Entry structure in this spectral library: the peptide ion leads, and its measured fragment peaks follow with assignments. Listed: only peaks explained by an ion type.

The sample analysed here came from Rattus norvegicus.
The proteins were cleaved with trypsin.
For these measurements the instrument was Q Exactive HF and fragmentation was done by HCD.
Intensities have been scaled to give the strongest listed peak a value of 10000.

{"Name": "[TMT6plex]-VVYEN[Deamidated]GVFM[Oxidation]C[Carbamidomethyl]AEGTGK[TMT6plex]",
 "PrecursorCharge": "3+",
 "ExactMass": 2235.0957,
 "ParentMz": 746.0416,
 "mz_array": [1138.602, 991.531, 973.524, 963.537, 951.474, 892.463, 835.439, 791.452, 720.411, 702.400, 591.369, 573.358, 534.348, 433.298, 428.307, 376.276, 361.119, 329.239, 230.171, 133.044, 120.081],
 "intensity_array": [3441, 7432, 1070, 1430, 1936, 4401, 1920, 2217, 7543, 2293, 10000, 1412, 2574, 5779, 1476, 6042, 942, 1101, 6288, 1272, 6034],
 "ann": ["b_8", "b_7", "b_7-H2O", "a_7", "y_7", "b_6", "b_5", "y_6", "b_4", "b_4-H2O", "b_3", "b_3-H2O", "y_3", "y_2", "b_2", "y_1", "internal C[Carbamidomethyl]AE", "b_1", "whole tag", "immonium C(cam)", "immonium F"]}
Certainty: 0.95